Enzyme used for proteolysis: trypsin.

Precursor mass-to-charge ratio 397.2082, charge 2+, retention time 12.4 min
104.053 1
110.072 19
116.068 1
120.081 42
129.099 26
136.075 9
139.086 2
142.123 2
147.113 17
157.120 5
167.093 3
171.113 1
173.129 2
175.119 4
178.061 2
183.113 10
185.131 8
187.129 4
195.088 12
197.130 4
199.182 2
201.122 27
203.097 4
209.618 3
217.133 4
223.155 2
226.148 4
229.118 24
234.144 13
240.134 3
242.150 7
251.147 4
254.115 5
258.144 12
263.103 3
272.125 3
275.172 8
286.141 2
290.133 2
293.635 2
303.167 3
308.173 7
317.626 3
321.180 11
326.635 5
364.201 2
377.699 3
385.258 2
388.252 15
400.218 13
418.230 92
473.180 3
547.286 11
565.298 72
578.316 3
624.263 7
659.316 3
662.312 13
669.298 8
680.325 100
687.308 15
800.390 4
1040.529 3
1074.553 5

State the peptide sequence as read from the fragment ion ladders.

Precursor m/z 397.2082, charge 2+, neutral mass 792.402 Da.

The y series is read from the C-terminus and starts from water plus a proton (19.018):
y1 147.113: +128.095 = K
y2 234.144: +87.031 = S
y3 321.180: +87.036 = S
y4 418.230: +97.050 = P
y5 565.298: +147.068 = F
y6 680.325: +115.027 = D
Interval from the last y ion to the full peptide (MH+): 113.08 = L/I

The matching peptide is IDFPSSK; 792.402 Da is its calculated mass. The mass differences alone cannot distinguish L from I.

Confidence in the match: 0.99
What each peak is: 147.113 y1, 234.144 y2, 321.180 y3, 418.230 y4, 209.618 y4++, 565.298 y5, 680.325 y6, 229.118 b2, 303.167 y3-H2O, 400.218 y4-H2O, 547.286 y5-H2O, 662.312 y6-H2O, 201.122 a2, 254.115 PSS-H2O internal, 263.103 DF internal, 272.125 PSS internal, 120.081 imm. F
Probable co-eluting peptide: LGHYDTLIQK [z=3] - 171.113 b2, 275.172 y2, 308.173 b3, 687.308 b6, 800.390 b7, 1074.553 y9